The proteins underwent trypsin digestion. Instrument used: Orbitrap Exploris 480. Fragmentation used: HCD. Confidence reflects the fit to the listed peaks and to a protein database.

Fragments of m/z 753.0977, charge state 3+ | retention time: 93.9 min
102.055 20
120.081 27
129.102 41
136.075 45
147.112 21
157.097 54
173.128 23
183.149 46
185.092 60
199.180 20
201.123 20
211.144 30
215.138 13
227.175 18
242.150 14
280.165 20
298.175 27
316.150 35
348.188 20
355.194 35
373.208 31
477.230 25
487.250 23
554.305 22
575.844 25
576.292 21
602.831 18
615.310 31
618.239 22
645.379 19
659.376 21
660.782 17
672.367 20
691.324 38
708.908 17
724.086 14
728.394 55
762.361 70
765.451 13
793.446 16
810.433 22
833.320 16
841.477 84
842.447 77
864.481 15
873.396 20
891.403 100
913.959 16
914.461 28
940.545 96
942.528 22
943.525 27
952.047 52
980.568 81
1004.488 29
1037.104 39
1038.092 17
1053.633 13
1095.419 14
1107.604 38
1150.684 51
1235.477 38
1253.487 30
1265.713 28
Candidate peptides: {"SPLGPIEVAKDPIVLIQNPEK": 0.99}
Modified residues: none
Elemental formula: C103H173N25O31
Precursor mass error: -0.7 ppm
Explained intensity: 58%
Bond coverage: 16 of 20
Residues whose order the peaks leave open: P5-V8, P19-E20
Assignments:
102.055 20 Imm-E
120.081 27 ?
129.102 41 y1-H2O
136.075 45 ?
147.112 21 y1
157.097 54 a2
173.128 23 ?
183.149 46 PL-CO internal
185.092 60 b2
199.180 20 LI-CO internal
201.123 20 ?
211.144 30 PL internal
215.138 13 ?
227.175 18 LI internal
242.150 14 IQ internal
280.165 20 b3-H2O
298.175 27 b3
316.150 35 ?
348.188 20 ?
355.194 35 b4
373.208 31 y3
477.230 25 ?
487.250 23 y4
554.305 22 b11^2
575.844 25 y10^2
576.292 21 ?
602.831 18 b12^2
615.310 31 y5
618.239 22 ?
645.379 19 ?
659.376 21 b13^2
660.782 17 ?
672.367 20 ?
691.324 38 ?
708.908 17 b14^2
724.086 14 y20^3
728.394 55 y6
762.361 70 ?
765.451 13 b15^2
793.446 16 b8
810.433 22 ?
833.320 16 ?
841.477 84 y7
842.447 77 ?
864.481 15 b9
873.396 20 ?
891.403 100 ?
913.959 16 ?
914.461 28 ?
940.545 96 y8
942.528 22 ?
943.525 27 ?
952.047 52 y17^2
980.568 81 y18^2
1004.488 29 ?
1037.104 39 y19^2
1038.092 17 ?
1053.633 13 y9
1095.419 14 ?
1107.604 38 b11
1150.684 51 y10
1235.477 38 ?
1253.487 30 ?
1265.713 28 y11
Another precursor seems to contribute: YDTMHGQFDGTIEADVENSK [z=3] - y3 348.188, y4 477.230, y6 691.324, y7 762.361, b7 833.320, y8 891.403, y9 1004.488, b9 1095.419, b11 1253.487